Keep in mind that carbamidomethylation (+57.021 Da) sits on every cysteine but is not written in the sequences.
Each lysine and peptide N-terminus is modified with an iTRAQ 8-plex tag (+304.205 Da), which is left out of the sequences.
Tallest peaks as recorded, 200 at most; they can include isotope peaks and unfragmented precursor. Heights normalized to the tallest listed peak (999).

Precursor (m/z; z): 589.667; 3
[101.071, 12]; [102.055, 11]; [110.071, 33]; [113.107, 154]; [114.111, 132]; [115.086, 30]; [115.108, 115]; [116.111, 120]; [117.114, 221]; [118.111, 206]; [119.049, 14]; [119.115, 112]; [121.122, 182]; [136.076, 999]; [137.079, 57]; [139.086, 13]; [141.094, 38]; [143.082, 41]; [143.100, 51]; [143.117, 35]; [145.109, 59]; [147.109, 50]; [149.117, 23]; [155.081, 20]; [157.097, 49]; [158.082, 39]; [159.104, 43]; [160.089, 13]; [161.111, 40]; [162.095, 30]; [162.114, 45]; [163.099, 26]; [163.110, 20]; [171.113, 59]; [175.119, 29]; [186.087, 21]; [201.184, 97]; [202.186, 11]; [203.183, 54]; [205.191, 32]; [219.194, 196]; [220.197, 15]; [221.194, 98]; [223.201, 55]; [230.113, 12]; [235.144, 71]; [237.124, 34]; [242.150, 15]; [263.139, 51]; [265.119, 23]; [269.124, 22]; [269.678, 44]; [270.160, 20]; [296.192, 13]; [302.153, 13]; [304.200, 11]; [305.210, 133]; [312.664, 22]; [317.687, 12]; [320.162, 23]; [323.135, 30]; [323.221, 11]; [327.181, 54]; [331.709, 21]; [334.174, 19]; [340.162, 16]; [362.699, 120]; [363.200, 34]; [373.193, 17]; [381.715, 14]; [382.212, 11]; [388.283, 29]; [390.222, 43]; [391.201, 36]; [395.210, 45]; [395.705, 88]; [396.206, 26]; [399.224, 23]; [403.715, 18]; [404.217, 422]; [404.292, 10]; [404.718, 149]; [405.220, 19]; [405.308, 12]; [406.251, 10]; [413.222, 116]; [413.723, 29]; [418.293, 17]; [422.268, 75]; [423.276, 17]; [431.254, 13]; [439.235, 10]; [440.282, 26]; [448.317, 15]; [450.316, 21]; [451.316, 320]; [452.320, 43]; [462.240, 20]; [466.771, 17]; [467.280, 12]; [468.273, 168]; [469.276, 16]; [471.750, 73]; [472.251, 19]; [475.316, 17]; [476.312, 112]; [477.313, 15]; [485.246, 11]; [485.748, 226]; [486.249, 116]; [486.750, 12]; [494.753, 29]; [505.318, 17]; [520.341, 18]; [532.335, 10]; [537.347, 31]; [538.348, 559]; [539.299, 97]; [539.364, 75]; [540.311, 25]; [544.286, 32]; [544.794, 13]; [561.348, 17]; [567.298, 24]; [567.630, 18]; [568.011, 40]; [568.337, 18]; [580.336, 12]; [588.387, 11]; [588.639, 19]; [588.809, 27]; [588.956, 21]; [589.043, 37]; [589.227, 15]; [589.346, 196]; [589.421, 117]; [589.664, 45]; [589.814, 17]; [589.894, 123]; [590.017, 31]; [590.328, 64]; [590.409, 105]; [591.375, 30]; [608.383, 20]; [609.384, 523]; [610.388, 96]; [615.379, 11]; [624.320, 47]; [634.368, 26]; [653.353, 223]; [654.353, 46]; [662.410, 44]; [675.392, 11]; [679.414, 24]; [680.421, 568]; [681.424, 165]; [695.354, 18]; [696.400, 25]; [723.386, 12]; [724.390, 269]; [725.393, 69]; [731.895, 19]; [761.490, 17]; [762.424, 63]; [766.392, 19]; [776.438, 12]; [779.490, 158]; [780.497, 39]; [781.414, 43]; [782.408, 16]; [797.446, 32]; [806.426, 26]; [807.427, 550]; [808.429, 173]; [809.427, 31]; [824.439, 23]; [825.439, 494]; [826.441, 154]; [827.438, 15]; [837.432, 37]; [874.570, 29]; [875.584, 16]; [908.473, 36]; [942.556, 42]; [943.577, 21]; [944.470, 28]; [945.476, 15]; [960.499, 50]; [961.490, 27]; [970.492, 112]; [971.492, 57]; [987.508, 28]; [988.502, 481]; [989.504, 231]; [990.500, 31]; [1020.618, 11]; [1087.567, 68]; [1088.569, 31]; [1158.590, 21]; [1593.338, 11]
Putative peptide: YANATYVAASK
Conf.: 99%
Modified residues: only the fixed ones
Formula: C66[13C]14H127N19[15N]2O23
Calculated mass: 1765.9824 Da
Matched intensity: 62%
Bond coverage: 9 of 10
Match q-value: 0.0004
Stretches of unproven order: A2-N3
Marked peaks: reporter = 113.11, reporter = 114.11, internal AA-28 = 115.09, reporter = 115.11, reporter = 116.11, reporter = 117.11, reporter = 118.11, reporter = 119.12, reporter = 121.12, immonium Y = 136.08, immonium Y+i = 137.08, internal AA = 143.08, internal VA-28 = 143.12, internal VA = 171.11, internal AN = 186.09, internal AAS = 230.11, internal YV-28 = 235.14, internal TY-28 = 237.12, internal VAA = 242.15, internal YV = 263.14, internal TY = 265.12, y2(2+) = 269.68, y3-18(2+) = 296.19, intact tag = 305.21, y4-18(2+) = 331.71, internal YVA = 334.17, a1 = 440.28, y1 = 451.32, y1+i = 452.32, b1 = 468.27, b1+i = 469.28, y2-18 = 520.34, y2 = 538.35, prec(3+) = 589.66, y3-18 = 591.38, y3 = 609.38, y3+i = 610.39, b3 = 653.35, b3+i = 654.35, y4-18 = 662.41, y4 = 680.42, y4+i = 681.42, a4 = 696.40, b4 = 724.39, b4+i = 725.39, y5 = 779.49, y5+i = 780.50, a5 = 797.45, b5-18 = 807.43, b5-18+i = 808.43, b5-18+2i = 809.43, b5 = 825.44, b5+i = 826.44, b5+2i = 827.44, y6 = 942.56, a6 = 960.50, b6-18 = 970.49, b6-18+i = 971.49, b6 = 988.50, b6+i = 989.50, b6+2i = 990.50, b7 = 1087.57, b7+i = 1088.57

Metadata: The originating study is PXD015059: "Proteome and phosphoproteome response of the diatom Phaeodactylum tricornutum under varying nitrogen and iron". The sample was obtained from Phaeodactylum tricornutum. Sample details: material: cells. Peptides were generated by digestion with trypsin. The instrument in this experiment was LTQ Orbitrap Velos.